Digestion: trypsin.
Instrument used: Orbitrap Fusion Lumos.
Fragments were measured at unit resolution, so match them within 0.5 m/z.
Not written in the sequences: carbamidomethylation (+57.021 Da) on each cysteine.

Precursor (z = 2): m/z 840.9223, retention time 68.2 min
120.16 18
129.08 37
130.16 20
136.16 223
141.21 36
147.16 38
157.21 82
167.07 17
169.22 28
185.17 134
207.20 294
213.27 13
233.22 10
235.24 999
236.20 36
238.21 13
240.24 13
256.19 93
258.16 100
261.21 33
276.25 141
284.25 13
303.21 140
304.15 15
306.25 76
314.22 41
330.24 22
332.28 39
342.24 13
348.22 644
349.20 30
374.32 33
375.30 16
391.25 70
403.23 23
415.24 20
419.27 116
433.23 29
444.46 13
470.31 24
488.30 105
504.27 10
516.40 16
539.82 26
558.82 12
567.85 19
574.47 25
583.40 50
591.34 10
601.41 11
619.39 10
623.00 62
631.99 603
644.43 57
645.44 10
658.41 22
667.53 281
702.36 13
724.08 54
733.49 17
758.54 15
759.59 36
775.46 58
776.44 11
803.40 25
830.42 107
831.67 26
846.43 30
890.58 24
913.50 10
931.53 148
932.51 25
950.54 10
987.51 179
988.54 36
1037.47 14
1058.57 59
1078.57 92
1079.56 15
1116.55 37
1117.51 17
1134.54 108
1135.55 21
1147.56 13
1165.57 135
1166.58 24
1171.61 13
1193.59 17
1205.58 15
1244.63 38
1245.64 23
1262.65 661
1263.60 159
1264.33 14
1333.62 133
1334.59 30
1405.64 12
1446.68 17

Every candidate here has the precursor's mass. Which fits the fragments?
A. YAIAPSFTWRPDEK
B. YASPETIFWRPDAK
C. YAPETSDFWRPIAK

A
The b and y ion matches total 25 for A, 9 for B and 7 for C.

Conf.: 99%
Assigned peaks:
- b2, 235.24
- y10, 1262.65
- b3, 348.22
- y10²⁺, 631.99
- a2, 207.20
- y11²⁺, 667.53
- y10 13C, 1263.60
- y7, 931.53
- y2, 276.25
- y9, 1165.57
- y11, 1333.62
- b4, 419.27
- y6, 830.42
- y4, 488.30
- y2-H2O, 258.16
- y8, 1078.57
- y5, 644.43
- y12²⁺, 724.08
- y9²⁺, 583.40
- y1, 147.16
- y10-H2O, 1244.63
- y1-H2O, 129.08
- y11 13C, 1334.59
- y8²⁺, 539.82
- y7 13C, 932.51
- y4-H2O, 470.31
- y9 13C, 1166.58
- b3-H2O, 330.24
- y11-H2O²⁺, 658.41
- Imm-F, 120.16
- y8 13C, 1079.56
- y5 13C, 645.44